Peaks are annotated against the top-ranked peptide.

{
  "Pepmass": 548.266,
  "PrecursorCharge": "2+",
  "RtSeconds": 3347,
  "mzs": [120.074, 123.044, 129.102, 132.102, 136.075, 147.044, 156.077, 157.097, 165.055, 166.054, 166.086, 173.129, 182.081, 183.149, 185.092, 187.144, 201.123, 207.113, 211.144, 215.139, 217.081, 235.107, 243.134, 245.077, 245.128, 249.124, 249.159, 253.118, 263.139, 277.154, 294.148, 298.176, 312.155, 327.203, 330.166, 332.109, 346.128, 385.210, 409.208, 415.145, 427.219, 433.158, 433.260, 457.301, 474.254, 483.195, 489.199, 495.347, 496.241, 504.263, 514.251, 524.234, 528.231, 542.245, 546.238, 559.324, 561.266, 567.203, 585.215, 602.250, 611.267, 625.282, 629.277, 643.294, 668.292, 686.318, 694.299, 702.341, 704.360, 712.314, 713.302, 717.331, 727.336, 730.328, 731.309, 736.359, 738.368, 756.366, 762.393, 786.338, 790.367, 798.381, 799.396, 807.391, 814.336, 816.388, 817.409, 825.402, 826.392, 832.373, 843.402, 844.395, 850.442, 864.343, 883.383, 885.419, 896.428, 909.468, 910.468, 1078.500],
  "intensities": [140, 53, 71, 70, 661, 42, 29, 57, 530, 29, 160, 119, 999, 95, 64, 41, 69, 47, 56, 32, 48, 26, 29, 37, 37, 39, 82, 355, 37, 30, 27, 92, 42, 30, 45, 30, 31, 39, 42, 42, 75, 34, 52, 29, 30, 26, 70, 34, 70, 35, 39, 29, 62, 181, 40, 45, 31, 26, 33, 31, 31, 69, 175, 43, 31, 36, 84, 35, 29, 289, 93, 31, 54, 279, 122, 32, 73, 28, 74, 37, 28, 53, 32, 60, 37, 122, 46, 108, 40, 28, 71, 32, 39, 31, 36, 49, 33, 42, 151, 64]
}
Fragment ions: y1 +Y 182.081 | y2 +A 253.118 | b2 +SP 185.092 | b3 +L 298.176 | b4 +S 385.210 | b5 +E 514.251 | b6 +D 629.277 | b7 +T 730.328 | b8 +L 843.402 | y2-H2O 235.107 | b5-H2O 496.241 | b6-H2O 611.267 | b7-H2O 712.314 | b8-H2O 825.402 | b9-H2O 896.428 | a2 157.097 | LS-CO internal 173.129 | PL-CO internal 183.149 | TL-CO internal 187.144 | LS internal 201.123 | PL internal 211.144 | TL internal 215.139 | SE internal 217.081 | ED internal 245.077 | LSE-H2O internal 312.155 | LSE internal 330.166 | SED internal 332.109 | EDT internal 346.128 | PLSE internal 427.219 | SEDT internal 433.158 | PLSED internal 542.245 | PLSEDT internal 643.294 | immonium Y 136.075
Best candidate: SPLSEDTLAY (99%)
Chemical formula: C48H74N10O19; Calculated mass: 1094.5132 Da; Explained intensity: 53%; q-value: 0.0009; Measured neutral mass: 1094.517 Da; Order not shown by the fragments: S1-P2

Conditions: The sample originates from Homo sapiens. Experimental condition: strain: C1R.B*35:01; material: B-lymphoblastoid cells; genotype: transfected with HLA-B*35:01; treatment: uninfected; extract: HLA class I peptides immunopurified with W6/32 antibody; fraction: pool 7. No protease digestion was performed before the peptides were measured. Instrument used: Q Exactive.